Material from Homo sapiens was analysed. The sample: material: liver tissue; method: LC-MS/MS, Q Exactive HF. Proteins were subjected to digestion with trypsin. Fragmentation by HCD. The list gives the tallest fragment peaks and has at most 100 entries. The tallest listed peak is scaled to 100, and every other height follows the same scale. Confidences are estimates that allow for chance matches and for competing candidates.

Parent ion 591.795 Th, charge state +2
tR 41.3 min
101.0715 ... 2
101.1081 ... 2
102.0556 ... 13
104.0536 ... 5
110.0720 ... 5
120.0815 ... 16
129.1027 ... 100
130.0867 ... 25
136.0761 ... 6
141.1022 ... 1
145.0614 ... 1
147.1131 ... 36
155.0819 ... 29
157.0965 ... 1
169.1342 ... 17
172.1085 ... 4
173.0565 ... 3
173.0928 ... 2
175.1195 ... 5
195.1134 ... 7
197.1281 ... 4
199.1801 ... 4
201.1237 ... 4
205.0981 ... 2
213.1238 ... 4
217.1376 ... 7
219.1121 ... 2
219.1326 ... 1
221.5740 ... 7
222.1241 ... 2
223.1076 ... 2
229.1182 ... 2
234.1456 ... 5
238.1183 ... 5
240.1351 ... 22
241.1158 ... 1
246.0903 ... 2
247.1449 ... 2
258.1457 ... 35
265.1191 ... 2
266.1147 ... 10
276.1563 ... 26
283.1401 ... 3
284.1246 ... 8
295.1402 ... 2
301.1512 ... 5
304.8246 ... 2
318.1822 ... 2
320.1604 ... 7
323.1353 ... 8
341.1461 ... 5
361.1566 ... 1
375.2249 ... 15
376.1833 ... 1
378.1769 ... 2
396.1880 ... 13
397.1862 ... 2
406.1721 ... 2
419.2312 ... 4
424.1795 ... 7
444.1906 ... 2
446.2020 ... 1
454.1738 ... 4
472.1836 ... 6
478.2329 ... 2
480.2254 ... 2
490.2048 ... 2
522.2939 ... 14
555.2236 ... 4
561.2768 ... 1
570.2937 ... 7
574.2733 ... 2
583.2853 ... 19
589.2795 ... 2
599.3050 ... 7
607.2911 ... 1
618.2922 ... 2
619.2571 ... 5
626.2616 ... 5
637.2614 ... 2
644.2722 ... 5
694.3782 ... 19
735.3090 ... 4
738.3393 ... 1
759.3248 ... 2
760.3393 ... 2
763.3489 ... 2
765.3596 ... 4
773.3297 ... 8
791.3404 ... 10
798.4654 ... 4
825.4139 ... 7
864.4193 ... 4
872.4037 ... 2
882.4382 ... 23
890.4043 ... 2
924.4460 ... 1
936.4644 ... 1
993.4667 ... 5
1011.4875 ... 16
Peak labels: [(147.1131, "y1 +K"), (276.1563, "y2 +E"), (375.2249, "y3 +V"), (522.2939, "y4 +F"), (694.3782, "y6 +TA"), (825.4139, "y7 +M"), (882.4382, "y8 +G"), (1011.4875, "y9 +E"), (172.1085, "b1 +(carb)-K"), (301.1512, "b2 +E"), (129.1027, "y1-18"), (130.0867, "y1-17"), (258.1457, "y2-18"), (993.4667, "y9-18"), (283.1401, "b2-18"), (284.1246, "b2-17"), (341.1461, "b3-17"), (472.1836, "b4-17"), (644.2722, "b6-17"), (791.3404, "b7-17"), (890.4043, "b8-17"), (583.2853, "prec-17^2"), (155.0819, "int TA-18"), (173.0928, "int TA"), (201.1237, "int VE-28"), (219.1121, "int AF"), (229.1182, "int VE"), (247.1449, "int FV"), (318.1822, "int AFV"), (320.1604, "int TAF"), (361.1566, "int GMTA"), (419.2312, "int TAFV"), (101.1081, "K immonium"), (102.0556, "E immonium"), (104.0536, "M immonium"), (120.0815, "F immonium")]
Peptide matches:
1. (carb)-KEGMTAFVEK 99%
Mods: carbamylation on the N-terminus | Share of listed intensity explained: 66% | Cleavages seen: 8 of 9 | Taxon: Homo sapiens | Neutral mass: 1181.575 Da | Residues whose order the peaks leave open: T5-A6